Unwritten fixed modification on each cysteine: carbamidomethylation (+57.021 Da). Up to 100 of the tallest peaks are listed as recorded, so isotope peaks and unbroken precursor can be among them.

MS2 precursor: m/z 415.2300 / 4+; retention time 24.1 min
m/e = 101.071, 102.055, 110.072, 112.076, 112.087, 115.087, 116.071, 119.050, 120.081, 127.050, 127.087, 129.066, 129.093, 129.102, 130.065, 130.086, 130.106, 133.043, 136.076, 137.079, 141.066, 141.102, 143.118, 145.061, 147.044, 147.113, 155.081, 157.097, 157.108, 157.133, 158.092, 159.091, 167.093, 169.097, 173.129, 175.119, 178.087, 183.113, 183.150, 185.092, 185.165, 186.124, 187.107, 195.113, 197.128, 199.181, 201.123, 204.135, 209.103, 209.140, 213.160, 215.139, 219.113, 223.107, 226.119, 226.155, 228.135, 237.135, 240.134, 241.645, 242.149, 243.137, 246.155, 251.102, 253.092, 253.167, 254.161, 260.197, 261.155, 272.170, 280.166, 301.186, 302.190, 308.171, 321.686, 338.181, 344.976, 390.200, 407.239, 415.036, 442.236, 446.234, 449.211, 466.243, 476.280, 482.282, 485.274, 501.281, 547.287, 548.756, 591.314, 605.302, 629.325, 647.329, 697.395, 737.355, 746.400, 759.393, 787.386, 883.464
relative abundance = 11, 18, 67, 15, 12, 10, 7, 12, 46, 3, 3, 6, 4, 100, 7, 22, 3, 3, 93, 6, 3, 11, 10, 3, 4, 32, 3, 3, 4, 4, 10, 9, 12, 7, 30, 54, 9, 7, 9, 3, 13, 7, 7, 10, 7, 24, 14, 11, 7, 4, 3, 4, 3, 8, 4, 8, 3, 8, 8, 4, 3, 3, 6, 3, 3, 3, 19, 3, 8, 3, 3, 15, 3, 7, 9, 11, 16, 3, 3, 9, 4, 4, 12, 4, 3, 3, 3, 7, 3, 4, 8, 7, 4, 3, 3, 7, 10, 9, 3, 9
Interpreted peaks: 147.11: y1 | 204.14: y2 | 261.16: y3 | 390.20: y4 | 647.33: y6 | 746.40: y7 | 883.46: y8 | 442.24: y8^2+ | 591.31: y11^2+ | 251.10: b2 | 129.10: y1-H2O | 130.09: y1-NH3 | 186.12: y2-H2O | 187.11: y2-NH3 | 629.33: y6-H2O | 223.11: a2 | 101.07: imm. Q | 102.06: imm. E | 110.07: imm. H | 136.08: imm. Y | 130.11: y1-H2O iso1 | 137.08: imm. Y iso1
Best hit: YSLIVAQHVEKEGGK 99%
Molecular formula: C74H120N20O23
Calculated monoisotopic mass: 1656.8835 Da
Precursor error: +4.4 ppm
Bond coverage: 9 of 14
Taxon: Homo sapiens
Neutral mass: 1656.891 Da
Stretches of unproven order: Y1-S2, V5-Q7, E10-K11

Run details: Derived from Homo sapiens. Proteolysis was carried out with trypsin. Peptide fragmentation: HCD.